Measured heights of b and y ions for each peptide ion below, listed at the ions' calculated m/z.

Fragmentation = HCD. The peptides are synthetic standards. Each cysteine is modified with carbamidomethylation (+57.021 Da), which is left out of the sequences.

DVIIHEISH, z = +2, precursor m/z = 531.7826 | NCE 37
156.077 88 y1
215.103 100 b2
243.109 50 y2
311.651 64 y5 2+
328.187 44 b3
356.193 34 y3
368.193 23 y6 2+
424.735 11 y7 2+
441.271 4 b4
474.269 2 y8 2+
485.235 44 y4
578.330 10 b5
622.294 76 y5
707.372 16 b6
735.378 35 y6
820.456 4 b7
848.462 14 y7
907.488 2 b8

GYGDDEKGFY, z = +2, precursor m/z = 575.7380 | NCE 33
182.081 75 y1
221.092 53 b2
278.114 14 b3
329.150 8 y2
393.140 6 b4
485.201 3 b9 2+
514.266 41 y4
643.309 19 y5
758.336 21 y6
765.305 6 b7
822.326 9 b8
873.362 14 y7
930.384 100 y8
969.395 15 b9

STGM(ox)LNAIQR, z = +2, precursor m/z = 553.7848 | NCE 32
175.119 33 y1
189.087 18 b2
246.108 19 b3
303.178 34 y2
393.144 14 b4
416.262 36 y3
431.234 6 y7 2+
459.745 3 y8 2+
487.299 49 y4
506.228 6 b5
510.269 3 y9 2+
601.342 100 y5
714.426 95 y6
861.461 14 y7
918.483 40 y8

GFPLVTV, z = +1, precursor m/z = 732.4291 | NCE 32
205.097 6 b2
219.134 29 y2
302.150 100 b3
318.202 13 y3
415.234 67 b4
431.286 2 y4
514.302 44 b5
528.339 69 y5
615.350 12 b6

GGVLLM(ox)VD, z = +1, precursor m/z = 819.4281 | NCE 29
214.119 17 b3
327.203 52 b4
380.149 71 y3
440.287 44 b5
493.233 45 y4
587.322 100 b6
606.317 17 y5
686.391 81 b7
705.385 2 y6

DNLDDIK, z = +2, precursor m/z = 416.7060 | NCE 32
147.113 78 y1
230.077 52 b2
260.197 100 y2
343.161 2 b3
375.224 38 y3
458.188 3 b4
490.251 60 y4
603.335 47 y5
717.378 3 y6

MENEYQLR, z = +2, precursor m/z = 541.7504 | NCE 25
175.119 9 y1
261.090 54 b2
288.203 10 y2
375.133 10 b3
411.709 6 y6 2+
416.262 14 y3
504.176 8 b4
579.325 34 y4
667.239 2 b5
708.367 18 y5
795.298 1 b6
822.410 100 y6
908.382 1 b7
951.453 27 y7

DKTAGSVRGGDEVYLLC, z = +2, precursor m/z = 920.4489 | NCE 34
179.048 100 y1
244.129 16 b2
292.133 46 y2
345.177 8 b3
405.217 2 y3
416.214 3 b4
522.757 6 b11 2+
560.267 2 b6
587.278 24 b12 2+
636.813 35 b13 2+
659.336 2 b7
684.335 3 y12 2+
718.344 27 b14 2+
774.886 13 b15 2+
815.437 5 b8
831.428 2 b16 2+
929.480 4 b10
1044.507 16 b11
1173.549 23 b12
1272.618 24 b13
1367.662 4 y12
1424.684 5 y13
1435.681 25 b14
1495.721 5 y14
1548.765 14 b15
1596.769 5 y15
1661.849 2 b16

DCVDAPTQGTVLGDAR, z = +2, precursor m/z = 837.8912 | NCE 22
175.119 2 y1
246.156 8 y2
276.065 19 b2
361.183 2 y3
375.133 13 b3
418.204 15 y4
490.160 21 b4
531.289 13 y5
557.796 10 y11 2+
561.197 43 b5
593.315 9 y12 2+
630.357 5 y6
650.828 1 y13 2+
658.250 2 b6
700.362 10 y14 2+
731.405 3 y7
759.298 2 b7
780.378 2 y15 2+
788.426 16 y8
887.356 6 b8
916.485 5 y9
944.378 2 b9
1017.532 3 y10
1045.426 3 b10
1114.585 100 y11
1144.494 4 b11
1185.622 16 y12
1257.578 6 b12
1300.649 23 y13
1399.718 4 y14
1429.626 2 b14